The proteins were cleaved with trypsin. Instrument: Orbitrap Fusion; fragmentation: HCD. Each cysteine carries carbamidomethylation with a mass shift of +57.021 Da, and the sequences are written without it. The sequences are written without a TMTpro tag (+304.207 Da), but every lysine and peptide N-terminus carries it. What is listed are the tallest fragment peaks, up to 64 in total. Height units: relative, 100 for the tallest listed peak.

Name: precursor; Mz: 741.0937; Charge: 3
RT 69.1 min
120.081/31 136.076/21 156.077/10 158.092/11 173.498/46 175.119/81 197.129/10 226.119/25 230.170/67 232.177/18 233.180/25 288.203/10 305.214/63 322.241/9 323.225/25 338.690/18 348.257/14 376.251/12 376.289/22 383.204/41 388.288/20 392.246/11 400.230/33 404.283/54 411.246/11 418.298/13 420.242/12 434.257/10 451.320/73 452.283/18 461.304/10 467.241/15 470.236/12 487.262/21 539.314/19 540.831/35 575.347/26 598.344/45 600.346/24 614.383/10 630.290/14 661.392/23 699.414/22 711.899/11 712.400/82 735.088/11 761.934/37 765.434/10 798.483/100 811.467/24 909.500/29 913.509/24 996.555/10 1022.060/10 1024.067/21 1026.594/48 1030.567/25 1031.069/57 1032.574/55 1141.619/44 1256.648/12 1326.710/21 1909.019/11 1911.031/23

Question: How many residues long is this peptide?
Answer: Its length is 14 residues.

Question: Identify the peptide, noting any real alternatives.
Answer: VKEDDLDVVLSPQR
Chance of being right: 0.99
Next best: none in contention

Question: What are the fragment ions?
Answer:
- y7, 798.483
- b7(2+), 712.400
- y1, 175.119
- cleaved tag, 305.214
- b1, 404.283
- y9, 1026.594
- b5(2+), 598.344
- y10, 1141.619
- y3-17, 383.204
- b8(2+), 761.934
- b4(2+), 540.831
- y3, 400.230
- y13(2+), 909.500
- internal-PQ, 226.119
- y5, 600.346
- b9(2+), 811.467
- y8, 913.509
- y6, 699.414
- a1, 376.289
- y4, 487.262
- y4-17, 470.236
- y11, 1256.648
- y1-17, 158.092
- prec-18(3+), 735.088

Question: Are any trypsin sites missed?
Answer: Total missed: 1 (after K2).

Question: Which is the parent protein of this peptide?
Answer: Eukaryotic translation initiation factor 4E nuclear import factor 1 (Eif4enif1, A0A8I6A9M0), residues 124 to 137.

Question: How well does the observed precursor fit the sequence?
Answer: m/z calculated: 741.0943. Resulting error: -0.8 ppm.

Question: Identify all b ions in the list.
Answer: b1, b4, b5, b7, b8 and b9.